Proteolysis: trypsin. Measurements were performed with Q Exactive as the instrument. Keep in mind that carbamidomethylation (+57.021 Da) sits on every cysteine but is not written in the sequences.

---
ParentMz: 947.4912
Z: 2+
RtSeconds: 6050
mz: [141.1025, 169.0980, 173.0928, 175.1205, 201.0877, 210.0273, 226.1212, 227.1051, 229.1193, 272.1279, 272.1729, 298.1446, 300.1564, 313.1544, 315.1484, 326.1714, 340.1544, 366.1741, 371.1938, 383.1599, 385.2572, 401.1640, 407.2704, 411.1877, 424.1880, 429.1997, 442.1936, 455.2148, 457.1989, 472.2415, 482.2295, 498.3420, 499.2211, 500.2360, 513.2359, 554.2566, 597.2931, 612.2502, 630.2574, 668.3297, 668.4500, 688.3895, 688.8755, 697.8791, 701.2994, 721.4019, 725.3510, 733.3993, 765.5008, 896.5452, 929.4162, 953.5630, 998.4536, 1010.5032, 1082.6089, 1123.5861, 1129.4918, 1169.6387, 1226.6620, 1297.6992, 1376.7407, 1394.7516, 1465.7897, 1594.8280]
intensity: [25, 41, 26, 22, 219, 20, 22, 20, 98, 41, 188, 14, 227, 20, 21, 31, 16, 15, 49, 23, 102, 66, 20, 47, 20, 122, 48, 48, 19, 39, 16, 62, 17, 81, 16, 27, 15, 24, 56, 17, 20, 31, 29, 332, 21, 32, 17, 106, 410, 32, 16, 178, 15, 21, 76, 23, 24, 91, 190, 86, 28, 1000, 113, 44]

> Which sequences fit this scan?
AEVEAPAGSEGMPGIIIPR
Certainty: 99%
Could also be: nothing close

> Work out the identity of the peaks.
int AP-CO: 141.1025
int AP: 169.0980
a2: 173.0928
y1: 175.1205
b2: 201.0877
int PAG: 226.1212
int EV: 229.1193
y2: 272.1729
b3: 300.1564
int PAGS: 313.1544
y3: 385.2572
b4-H2O: 411.1877
b4: 429.1997
int PAGSE: 442.1936
a5: 472.2415
b5-H2O: 482.2295
y4: 498.3420
b5: 500.2360
b6: 597.2931
b7: 668.3297
y6: 668.4500
y14-H2O²⁺: 688.8755
y14²⁺: 697.8791
b8: 725.3510
y15²⁺: 733.3993
y7: 765.5008
y8: 896.5452
y9: 953.5630
b11: 998.4536
y10: 1082.6089
b12: 1129.4918
y11: 1169.6387
y12: 1226.6620
y13: 1297.6992
y14-H2O: 1376.7407
y14: 1394.7516
y15: 1465.7897
y16: 1594.8280

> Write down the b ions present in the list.
b2, b3, b4, b5, b6, b7, b8, b11 and b12.

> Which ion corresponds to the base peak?
Ion: y14. m/z: 1394.7516. Corresponds to the last 14 residues (PAGSEGMPGIIIPR), charge 1+.

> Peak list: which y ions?
y1, y2, y3, y4, y6, y7, y8, y9, y10, y11, y12, y13, y14, y15 and y16.

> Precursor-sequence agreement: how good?
The theoretical m/z is 947.4906, which gives an error of +0.7 ppm.